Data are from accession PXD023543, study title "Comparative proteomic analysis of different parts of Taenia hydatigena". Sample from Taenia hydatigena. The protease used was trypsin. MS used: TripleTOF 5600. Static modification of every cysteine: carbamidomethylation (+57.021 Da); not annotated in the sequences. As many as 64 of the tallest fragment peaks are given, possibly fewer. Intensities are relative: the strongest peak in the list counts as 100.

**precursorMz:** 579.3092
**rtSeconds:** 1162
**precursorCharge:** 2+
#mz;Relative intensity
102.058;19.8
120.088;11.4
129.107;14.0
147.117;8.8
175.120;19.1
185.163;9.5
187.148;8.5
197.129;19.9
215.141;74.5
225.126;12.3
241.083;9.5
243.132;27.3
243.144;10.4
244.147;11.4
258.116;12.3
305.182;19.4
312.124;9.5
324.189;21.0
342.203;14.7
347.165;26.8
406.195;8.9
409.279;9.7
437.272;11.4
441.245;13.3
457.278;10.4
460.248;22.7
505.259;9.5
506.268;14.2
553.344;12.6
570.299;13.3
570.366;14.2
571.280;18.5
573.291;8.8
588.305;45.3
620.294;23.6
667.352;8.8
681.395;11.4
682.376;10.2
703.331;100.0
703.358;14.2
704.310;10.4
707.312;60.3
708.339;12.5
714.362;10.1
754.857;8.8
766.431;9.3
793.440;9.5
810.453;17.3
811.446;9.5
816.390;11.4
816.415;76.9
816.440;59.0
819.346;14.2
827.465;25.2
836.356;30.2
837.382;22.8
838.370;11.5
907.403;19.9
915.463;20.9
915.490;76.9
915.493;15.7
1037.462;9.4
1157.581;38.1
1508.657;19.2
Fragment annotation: 175.12 -> y(1); 347.17 -> y(3); 460.25 -> y(4); 588.31 -> y(5); 703.33 -> y(6); 816.42 -> y(7); 915.49 -> y(8); 243.13 -> b(2); 342.20 -> b(3); 811.45 -> b(7); 571.28 -> y(5)-NH3; 506.27 -> y(9)-NH3++; 324.19 -> b(3)-H2O; 437.27 -> b(4)-H2O; 793.44 -> b(7)-H2O; 215.14 -> a(2); 570.30 -> precursor-H2O++
Leading candidate: EIVIDQIGDR
Estimated confidence: 99%
Alternative assignments: none in contention
PTMs: none
Calculated mass: 1156.6088 Da
Error: -4.3 ppm
Explained intensity: 43%
Bond coverage: 7 of 9
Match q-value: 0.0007
Precursor neutral mass: 1156.604 Da